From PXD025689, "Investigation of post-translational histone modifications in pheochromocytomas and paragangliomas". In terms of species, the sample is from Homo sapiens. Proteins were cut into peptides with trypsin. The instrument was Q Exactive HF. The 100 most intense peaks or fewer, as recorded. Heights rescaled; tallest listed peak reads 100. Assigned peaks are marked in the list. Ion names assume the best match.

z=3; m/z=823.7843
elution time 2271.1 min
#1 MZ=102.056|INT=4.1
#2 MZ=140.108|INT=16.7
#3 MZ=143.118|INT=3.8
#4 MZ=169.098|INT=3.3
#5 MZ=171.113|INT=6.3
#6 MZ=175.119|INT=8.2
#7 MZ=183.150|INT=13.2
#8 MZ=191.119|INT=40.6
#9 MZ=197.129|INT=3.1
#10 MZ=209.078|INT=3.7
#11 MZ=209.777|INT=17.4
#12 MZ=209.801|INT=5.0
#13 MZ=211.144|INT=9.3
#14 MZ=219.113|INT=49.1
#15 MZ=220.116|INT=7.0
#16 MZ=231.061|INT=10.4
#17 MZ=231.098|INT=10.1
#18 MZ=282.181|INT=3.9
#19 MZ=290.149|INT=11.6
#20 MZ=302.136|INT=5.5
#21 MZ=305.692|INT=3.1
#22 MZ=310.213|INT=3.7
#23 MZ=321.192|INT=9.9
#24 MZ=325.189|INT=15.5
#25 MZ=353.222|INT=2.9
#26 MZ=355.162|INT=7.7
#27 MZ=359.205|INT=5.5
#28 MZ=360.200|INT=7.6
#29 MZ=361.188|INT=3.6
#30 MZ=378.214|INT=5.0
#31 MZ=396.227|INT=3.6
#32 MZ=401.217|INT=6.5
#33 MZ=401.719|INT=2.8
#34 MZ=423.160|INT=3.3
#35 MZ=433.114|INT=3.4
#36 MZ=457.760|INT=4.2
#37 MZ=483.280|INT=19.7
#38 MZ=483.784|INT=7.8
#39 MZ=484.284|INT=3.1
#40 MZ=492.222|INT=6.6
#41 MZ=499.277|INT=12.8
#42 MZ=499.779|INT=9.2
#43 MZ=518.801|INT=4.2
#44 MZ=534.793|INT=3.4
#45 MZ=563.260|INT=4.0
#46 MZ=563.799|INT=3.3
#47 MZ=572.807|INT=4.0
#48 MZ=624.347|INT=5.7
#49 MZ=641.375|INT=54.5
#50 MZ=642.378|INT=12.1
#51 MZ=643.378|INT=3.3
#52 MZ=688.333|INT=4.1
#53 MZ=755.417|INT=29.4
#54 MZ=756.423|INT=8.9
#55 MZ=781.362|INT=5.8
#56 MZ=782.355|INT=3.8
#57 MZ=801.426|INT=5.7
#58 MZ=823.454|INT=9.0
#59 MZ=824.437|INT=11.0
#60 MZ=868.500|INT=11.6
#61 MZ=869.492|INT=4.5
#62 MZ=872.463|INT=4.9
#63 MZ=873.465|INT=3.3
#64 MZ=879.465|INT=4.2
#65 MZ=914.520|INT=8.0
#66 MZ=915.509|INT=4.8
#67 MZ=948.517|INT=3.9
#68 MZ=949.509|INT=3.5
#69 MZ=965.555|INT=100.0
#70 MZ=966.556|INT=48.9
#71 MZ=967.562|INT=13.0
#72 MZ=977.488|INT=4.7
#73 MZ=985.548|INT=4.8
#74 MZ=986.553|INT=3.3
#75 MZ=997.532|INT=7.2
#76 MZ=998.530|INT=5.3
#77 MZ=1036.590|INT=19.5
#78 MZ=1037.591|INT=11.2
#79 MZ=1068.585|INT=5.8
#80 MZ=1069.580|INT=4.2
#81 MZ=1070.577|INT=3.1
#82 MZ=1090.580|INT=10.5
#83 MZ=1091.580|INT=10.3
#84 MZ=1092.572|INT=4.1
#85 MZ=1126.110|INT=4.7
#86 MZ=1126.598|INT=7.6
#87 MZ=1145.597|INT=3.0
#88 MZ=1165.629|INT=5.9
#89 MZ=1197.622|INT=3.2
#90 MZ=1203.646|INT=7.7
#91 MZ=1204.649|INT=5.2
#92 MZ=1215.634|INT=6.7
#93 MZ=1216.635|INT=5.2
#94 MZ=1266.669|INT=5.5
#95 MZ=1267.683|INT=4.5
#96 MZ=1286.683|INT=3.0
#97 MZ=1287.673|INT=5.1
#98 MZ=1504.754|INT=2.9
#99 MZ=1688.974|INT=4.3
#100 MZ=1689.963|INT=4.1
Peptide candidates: no confident match